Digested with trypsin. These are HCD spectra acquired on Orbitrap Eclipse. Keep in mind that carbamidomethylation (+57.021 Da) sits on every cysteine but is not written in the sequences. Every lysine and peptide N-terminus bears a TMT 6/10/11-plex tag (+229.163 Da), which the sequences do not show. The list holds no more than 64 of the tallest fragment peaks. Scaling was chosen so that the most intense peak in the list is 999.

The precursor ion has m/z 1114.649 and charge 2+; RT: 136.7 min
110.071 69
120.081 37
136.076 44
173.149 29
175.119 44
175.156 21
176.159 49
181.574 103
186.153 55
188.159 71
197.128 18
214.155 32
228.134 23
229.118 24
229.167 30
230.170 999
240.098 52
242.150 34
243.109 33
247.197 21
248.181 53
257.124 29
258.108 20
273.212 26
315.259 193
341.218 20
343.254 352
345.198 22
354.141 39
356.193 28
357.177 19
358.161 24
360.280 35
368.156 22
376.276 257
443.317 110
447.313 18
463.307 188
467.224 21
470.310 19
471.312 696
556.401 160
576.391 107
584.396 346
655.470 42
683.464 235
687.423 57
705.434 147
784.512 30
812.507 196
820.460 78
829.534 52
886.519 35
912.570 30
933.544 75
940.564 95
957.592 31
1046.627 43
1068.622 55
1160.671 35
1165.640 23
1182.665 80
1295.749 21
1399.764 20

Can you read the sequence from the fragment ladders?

Precursor neutral mass is 2227.283 Da (m/z 1114.649, charge state 2+).

The y series goes from the C-terminus, and its starting value is water plus a proton (19.018):
y1 376.276: +357.258 = K(+229.16)
y2 463.307: +87.031 = S
y3 576.391: +113.084 = L/I
y4 705.434: +129.043 = E
y5 820.460: +115.026 = D
y6 933.544: +113.084 = L/I
y7 1046.627: +113.083 = L/I
y8 1160.671: +114.044 = N
Last y ion to whole peptide (MH+): 1067.62 = a gap, not read here

b ions in order from the N-terminus, measured from a proton (1.007):
b1 343.254: +342.247 = L/I with the terminal +229.16
b2 471.312: +128.058 = Q
b3 584.396: +113.084 = L/I
b4 683.464: +99.068 = V
b5 812.507: +129.043 = E
b6 940.564: +128.057 = Q
b7 1068.622: +128.058 = Q
b8 1182.665: +114.043 = N
b9 1295.749: +113.084 = L/I

Peptide matched to the spectrum: LQIVEQQNLIDELSK, computed mass 2227.283 Da. The ladders do not distinguish L from I.

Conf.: 99%
Peak labels: 214.155 internal-QI-CO; 228.134 internal-NL; 229.118 internal-VE; 230.170 intact tag; 240.098 internal-EQ-H2O; 242.150 internal-QI; 243.109 internal-QN; 257.124 internal-QQ; 258.108 internal-EQ; 315.259 a1; 341.218 internal-QIV; 343.254 b1; 356.193 internal-QNL; 357.177 internal-VEQ; 358.161 internal-IDE; 376.276 y1; 443.317 a2; 463.307 y2; 471.312 b2; 556.401 a3; 576.391 y3; 584.396 b3; 655.470 a4; 683.464 b4; 687.423 y4-H2O; 705.434 y4; 784.512 a5; 812.507 b5; 820.460 y5; 912.570 a6; 933.544 y6; 940.564 b6; 1046.627 y7; 1068.622 b7; 1160.671 y8; 1165.640 b8-NH3; 1182.665 b8; 1295.749 b9; 1399.764 y10-NH3